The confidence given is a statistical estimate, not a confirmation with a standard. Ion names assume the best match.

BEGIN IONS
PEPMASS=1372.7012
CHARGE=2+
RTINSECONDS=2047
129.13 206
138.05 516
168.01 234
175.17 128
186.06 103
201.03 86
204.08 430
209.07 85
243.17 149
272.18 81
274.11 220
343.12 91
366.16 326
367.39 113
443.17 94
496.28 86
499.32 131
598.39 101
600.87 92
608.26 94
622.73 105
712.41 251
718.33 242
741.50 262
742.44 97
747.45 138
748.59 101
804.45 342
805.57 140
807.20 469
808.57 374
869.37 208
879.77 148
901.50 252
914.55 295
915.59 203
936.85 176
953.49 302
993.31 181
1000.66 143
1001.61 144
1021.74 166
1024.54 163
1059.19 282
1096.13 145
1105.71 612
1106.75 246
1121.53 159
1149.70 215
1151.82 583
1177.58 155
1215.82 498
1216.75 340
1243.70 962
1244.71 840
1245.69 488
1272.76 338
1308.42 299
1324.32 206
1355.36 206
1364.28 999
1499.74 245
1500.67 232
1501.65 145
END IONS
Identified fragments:
499.32  y(4)
598.39  y(5)
808.57  y(7)
879.77  y(8)
1105.71  y(10)
1151.82  y(22)++
1215.82  y(23)++
1272.76  y(24)++
201.03  b(2)
443.17  b(4)
712.41  b(7)
129.13  y(1)-H2O
1106.75  y(10) M+1
Shortlist:
  AENKPGDENANAAEVEPEAPLVVRPK 90%
Modifications: none | Formula: C117H190N34O42 | Calculated mass: 2743.3777 Da | Mass error: +3.7 ppm | Cleavages seen: 9 of 25 | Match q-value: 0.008 | Source protein: G-protein coupled receptor-associated sorting protein 1 (Gprasp1, Q5U4C1) | Residues: 14-39 | Taxon: Mus musculus | Measured neutral mass: 2743.388 Da | Residues the ladder does not order: A1-E2, P5-D7, E8-E16, P17-E18, P20-L21, V23-K26

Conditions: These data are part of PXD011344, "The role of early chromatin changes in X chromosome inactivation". Species sampled: Mus musculus. Conditions of this sample: strain: TX1072 female embryonic stem cell line or derived clone; material: embryonic stem cell nuclear extract; extract: anti-FLAG immunoprecipitation, on-bead digest. Digestion enzyme: trypsin. Tandem mass spectra were obtained on Orbitrap Fusion by means of HCD fragmentation. Fragment m/z values are accurate only to about 0.5.